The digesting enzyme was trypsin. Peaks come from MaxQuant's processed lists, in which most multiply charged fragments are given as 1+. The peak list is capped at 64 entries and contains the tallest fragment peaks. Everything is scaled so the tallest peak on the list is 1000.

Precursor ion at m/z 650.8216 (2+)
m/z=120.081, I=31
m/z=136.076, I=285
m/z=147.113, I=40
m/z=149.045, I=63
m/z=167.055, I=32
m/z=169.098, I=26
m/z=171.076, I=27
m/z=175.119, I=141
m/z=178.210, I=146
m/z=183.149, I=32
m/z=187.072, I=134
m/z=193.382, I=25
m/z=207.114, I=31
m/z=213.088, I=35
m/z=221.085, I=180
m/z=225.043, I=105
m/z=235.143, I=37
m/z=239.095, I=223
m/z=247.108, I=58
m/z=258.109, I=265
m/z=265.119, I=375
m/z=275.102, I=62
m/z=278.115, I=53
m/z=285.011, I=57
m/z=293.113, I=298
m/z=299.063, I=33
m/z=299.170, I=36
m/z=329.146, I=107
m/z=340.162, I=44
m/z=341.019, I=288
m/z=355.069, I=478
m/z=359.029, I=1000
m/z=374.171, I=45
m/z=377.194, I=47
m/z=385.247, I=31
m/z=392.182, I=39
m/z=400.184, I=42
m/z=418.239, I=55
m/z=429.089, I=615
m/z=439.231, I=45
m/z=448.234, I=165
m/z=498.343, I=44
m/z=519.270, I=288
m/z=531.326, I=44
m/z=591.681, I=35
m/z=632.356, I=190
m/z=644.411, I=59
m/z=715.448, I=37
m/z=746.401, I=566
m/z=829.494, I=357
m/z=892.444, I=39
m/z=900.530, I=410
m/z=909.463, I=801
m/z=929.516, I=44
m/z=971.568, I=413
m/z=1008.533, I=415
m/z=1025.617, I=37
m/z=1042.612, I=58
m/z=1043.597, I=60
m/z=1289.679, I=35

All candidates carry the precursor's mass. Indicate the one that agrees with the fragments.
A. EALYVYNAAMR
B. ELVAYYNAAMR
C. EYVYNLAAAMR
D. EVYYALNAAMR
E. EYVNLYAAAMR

Option C. Matched b and y fragment ions: 3 for A, 3 for B, 10 for C, 6 for D and 8 for E.

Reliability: secure, 99%
Ion assignments: 175.119 y1; 377.194 y3; 448.234 y4; 519.270 y5; 632.356 y6; 746.401 y7; 909.463 y8; 1008.533 y9; 293.113 b2; 392.182 b3; 892.444 y8-17; 275.102 b2-18; 374.171 b3-18; 265.119 a2; 299.170 NLA internal; 136.076 immonium Y